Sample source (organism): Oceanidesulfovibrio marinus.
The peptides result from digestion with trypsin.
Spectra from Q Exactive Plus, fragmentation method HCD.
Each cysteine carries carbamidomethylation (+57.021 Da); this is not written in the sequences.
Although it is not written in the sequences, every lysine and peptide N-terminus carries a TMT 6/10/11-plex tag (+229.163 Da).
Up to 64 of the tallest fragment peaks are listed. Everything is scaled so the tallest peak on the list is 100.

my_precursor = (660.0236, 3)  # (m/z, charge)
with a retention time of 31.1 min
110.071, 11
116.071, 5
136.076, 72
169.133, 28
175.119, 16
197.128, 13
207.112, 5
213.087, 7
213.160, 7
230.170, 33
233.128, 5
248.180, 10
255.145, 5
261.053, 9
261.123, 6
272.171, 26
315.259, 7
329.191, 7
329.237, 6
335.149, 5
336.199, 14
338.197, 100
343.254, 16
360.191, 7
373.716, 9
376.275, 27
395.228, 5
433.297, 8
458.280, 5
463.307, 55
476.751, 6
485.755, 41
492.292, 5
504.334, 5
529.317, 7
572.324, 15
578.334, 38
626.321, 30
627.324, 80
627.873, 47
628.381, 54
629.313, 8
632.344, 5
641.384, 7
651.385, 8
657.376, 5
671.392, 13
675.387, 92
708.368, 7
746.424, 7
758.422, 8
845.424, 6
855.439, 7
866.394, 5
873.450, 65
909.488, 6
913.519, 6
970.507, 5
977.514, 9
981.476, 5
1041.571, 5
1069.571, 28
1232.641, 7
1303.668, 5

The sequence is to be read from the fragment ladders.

Precursor record: m/z 660.0236 | charge 3+ | neutral mass 1977.049 Da.

y series (read from the C-terminus; start 19.018, water plus a proton):
y1 376.275: +357.257 = K(+229.16)
y2 463.307: +87.032 = S
y3 578.334: +115.027 = maybe D
y4 675.387: +97.053 = P
y5 746.424: +71.037 = A
y6 909.488: +163.064 = Y
Delta mass, final y ion to intact peptide (MH+): 1068.57 = a gap (residues unknown)

Reading from the N-terminal end, the b series starts at a proton (1.007):
b1 329.237: +328.230 = V with the terminal +229.16
b2 458.280: +129.043 = E
b3 572.324: +114.044 = N
b4 671.392: +99.068 = V
b5 758.422: +87.030 = S
b6 873.450: +115.028 = D
b7 970.507: +97.057 = P
b8 1069.571: +99.064 = V
b9 1232.641: +163.070 = Y
b10 1303.668: +71.027 = A

These singly charged ions give only part of the sequence: VENVSDPVYAP[gap 115.027]SK.

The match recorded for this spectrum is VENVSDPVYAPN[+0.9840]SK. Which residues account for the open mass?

- N[+0.9840]: calculated 115.027, observed 115.027
The whole peptide comes to 1977.046 Da, against 1977.049 measured.

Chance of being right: 99%
Explained peaks:
m/z 136.076: imm Y
m/z 169.133: int. PV-28
m/z 197.128: int. PV
m/z 213.087: int. DP
m/z 230.170: whole tag
m/z 329.191: y4-18^2+
m/z 329.237: b1
m/z 338.197: y4^2+
m/z 360.191: int. PVY
m/z 373.716: y5^2+
m/z 376.275: y1
m/z 458.280: b2
m/z 463.307: y2
m/z 572.324: b3
m/z 578.334: y3
m/z 657.376: y4-18
m/z 671.392: b4
m/z 675.387: y4
m/z 746.424: y5
m/z 758.422: b5
m/z 855.439: b6-18
m/z 873.450: b6
m/z 909.488: y6
m/z 970.507: b7
m/z 1041.571: a8
m/z 1069.571: b8
m/z 1232.641: b9
m/z 1303.668: b10